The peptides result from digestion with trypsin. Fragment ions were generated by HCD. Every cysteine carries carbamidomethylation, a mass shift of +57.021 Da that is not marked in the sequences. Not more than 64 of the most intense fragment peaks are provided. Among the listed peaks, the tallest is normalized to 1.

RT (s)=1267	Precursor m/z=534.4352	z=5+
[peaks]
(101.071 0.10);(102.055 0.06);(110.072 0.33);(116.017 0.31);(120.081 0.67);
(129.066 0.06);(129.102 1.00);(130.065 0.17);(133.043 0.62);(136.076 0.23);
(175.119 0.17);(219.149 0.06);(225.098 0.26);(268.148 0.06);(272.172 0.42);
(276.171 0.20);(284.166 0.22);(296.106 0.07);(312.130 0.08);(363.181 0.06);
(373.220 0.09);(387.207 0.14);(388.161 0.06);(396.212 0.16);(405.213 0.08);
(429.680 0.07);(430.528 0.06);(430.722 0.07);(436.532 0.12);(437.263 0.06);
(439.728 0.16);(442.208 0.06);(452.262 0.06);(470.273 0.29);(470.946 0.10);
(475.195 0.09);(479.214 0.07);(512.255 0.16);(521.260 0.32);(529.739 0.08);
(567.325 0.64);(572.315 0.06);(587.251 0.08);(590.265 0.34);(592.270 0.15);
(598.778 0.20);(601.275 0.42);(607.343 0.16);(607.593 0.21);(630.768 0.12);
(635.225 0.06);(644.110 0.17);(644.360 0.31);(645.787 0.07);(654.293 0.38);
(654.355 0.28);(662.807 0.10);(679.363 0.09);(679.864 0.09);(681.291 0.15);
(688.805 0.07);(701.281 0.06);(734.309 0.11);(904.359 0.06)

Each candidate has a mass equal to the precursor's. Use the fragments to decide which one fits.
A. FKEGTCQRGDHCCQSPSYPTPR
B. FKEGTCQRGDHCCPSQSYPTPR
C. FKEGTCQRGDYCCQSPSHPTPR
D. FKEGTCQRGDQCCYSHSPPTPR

D

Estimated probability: 0.99
Labelled peaks: 101.071 [Imm-Q] | 102.055 [Imm-E] | 110.072 [Imm-H] | 120.081 [Imm-F] | 133.043 [Imm-C(cam)] | 136.076 [Imm-Y] | 175.119 [y1] | 225.098 [int SH] | 272.172 [y2] | 276.171 [b2] | 284.166 [y5++] | 312.130 [int SHS] | 373.220 [y3] | 387.207 [b3-H2O] | 388.161 [int YSH] | 396.212 [y7++] | 405.213 [b3] | 430.722 [y8-H2O++] | 436.532 [b11+++] | 439.728 [y8++] | 452.262 [y4-H2O] | 470.273 [y4] | 475.195 [int YSHS] | 512.255 [y9-H2O++] | 521.260 [y9++] | 567.325 [y5] | 590.265 [b10++] | 592.270 [y10-H2O++] | 601.275 [y10++] | 645.787 [b11-NH3++] | 654.293 [b11++] | 654.355 [y6] | 681.291 [y11++] | 701.281 [b17+++] | 734.309 [b12++]